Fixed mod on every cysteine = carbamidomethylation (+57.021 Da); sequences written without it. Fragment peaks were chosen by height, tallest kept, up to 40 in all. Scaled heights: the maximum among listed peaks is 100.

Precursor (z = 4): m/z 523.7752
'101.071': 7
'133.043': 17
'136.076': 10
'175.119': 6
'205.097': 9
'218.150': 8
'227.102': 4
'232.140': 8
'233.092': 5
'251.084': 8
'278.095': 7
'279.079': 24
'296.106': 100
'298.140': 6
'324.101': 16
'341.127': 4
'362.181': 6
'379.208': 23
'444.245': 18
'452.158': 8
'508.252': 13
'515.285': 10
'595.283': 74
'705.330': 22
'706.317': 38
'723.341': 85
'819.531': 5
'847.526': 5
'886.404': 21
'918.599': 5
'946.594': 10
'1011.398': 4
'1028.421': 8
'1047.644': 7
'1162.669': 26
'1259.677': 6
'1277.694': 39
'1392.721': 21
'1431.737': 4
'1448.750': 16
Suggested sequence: RPLRPQVVTDDDGQAPEAK
Certainty: near certain
Modified residues: none
Formula: C88H146N28O31
Precursor error: +0.4 ppm
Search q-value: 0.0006
Measured neutral mass: 2091.072 Da
Order not fixed by the main ion series: R1-R4, P5-V7, G13-Q14, P16-E17, A18-K19
Peak labels:
* 101.07 = immonium Q
* 175.12 = b_4+++
* 218.15 = y_2
* 298.14 = internal APE
* 444.25 = y_4
* 515.29 = y_5
* 819.53 = a_7
* 847.53 = b_7
* 918.60 = a_8
* 946.59 = b_8
* 1028.42 = y_10-NH3
* 1047.64 = b_9
* 1162.67 = b_10
* 1259.68 = b_11-H2O
* 1277.69 = b_11
* 1392.72 = b_12
* 1431.74 = b_13-H2O

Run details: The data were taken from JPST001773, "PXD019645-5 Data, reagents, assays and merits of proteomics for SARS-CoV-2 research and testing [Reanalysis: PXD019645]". Protease: trypsin. Measured on Orbitrap Fusion Lumos.